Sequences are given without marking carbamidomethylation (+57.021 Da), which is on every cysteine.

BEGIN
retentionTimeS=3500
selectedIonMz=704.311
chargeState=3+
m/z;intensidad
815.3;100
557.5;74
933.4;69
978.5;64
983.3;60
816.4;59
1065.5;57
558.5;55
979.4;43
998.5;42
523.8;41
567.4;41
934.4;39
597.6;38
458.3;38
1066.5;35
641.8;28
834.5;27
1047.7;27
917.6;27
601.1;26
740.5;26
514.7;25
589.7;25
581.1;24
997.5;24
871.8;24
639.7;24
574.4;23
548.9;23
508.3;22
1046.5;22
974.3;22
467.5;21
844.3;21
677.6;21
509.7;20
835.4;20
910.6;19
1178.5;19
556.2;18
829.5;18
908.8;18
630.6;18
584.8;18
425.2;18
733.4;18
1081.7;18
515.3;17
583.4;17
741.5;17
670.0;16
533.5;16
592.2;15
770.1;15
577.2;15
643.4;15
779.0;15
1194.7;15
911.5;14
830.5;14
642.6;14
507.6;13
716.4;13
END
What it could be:
#1 SCEREATVLSYDGSMFMK | almost certain
Mods: only the fixed ones; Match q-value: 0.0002; Neutral mass: 2109.911 Da
Assigned peaks: [(815.3, "y7"), (933.4, "b8"), (978.5, "y8"), (983.3, "b17^2+"), (816.4, "y7 M+1"), (1065.5, "y9"), (979.4, "y8 M+1"), (523.8, "b9^2+"), (567.4, "b10^2+"), (934.4, "b8 M+1"), (1066.5, "y9 M+1"), (917.6, "b16^2+"), (589.7, "y10^2+"), (1046.5, "b9"), (467.5, "b8^2+"), (1178.5, "y10"), (556.2, "y4"), (425.2, "y3"), (733.4, "b6"), (533.5, "y9^2+"), (643.4, "y5"), (716.4, "y13-18^2+ or b6-17")]

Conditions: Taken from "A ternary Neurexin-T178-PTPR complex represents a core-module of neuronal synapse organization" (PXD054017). Species in the dataset: Mus musculus and Rattus norvegicus. Recorded for this sample: material: brain membrane fraction; treatment: affinity purification with anti-NRX1-3; method: Orbitrap Elite, CID top10. Protease: trypsin. Fragmentation used: CID. The fragment scans are low resolution (about ±0.5 m/z).